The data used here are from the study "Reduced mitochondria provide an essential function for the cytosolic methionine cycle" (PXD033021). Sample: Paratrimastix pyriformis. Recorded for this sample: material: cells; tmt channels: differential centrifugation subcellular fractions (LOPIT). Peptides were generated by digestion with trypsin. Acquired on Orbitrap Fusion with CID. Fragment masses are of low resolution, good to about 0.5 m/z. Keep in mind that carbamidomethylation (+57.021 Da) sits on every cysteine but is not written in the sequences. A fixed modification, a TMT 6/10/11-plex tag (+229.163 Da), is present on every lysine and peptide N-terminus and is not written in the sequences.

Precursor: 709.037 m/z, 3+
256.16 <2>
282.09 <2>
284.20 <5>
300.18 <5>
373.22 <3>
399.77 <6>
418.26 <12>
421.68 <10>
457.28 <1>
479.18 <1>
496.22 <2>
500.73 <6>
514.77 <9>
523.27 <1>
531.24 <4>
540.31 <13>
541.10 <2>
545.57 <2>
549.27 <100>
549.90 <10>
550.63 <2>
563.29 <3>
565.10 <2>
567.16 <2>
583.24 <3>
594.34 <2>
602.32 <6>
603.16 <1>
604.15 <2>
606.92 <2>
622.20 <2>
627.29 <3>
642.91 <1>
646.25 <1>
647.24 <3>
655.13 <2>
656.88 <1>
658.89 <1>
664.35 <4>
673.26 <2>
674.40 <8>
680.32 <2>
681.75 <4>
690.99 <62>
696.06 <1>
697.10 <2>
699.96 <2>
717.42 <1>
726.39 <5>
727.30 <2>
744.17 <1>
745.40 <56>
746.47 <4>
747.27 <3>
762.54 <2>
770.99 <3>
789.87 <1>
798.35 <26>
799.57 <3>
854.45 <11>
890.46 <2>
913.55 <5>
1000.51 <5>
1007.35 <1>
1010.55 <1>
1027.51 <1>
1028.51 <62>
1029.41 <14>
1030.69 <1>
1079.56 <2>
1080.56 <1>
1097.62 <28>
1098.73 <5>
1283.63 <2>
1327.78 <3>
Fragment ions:
  399.77 y7^2
  418.26 y3
  421.68 b6^2
  500.73 y9^2
  514.77 b7^2
  531.24 y4
  540.31 y10-H2O^2
  549.27 y10^2
  563.29 b8^2
  602.32 y5
  603.16 y5 isotope
  606.92 b9^2
  664.35 b10^2
  674.40 b4
  690.99 y12^2
  726.39 y13^2
  745.40 b5
  746.47 b5 isotope
  762.54 b12^2
  798.35 y7
  854.45 b14^2
  913.55 y8
  1000.51 y9
  1028.51 b7
  1029.41 b7 isotope
  1097.62 y10
  1098.73 y10 isotope
  1283.63 y11
  1327.78 b10
Peptide: AMLEAPWPSDPVALNER - 99%
PTMs: only the fixed ones | Bond coverage: 10 of 16 | Organism: Paratrimastix pyriformis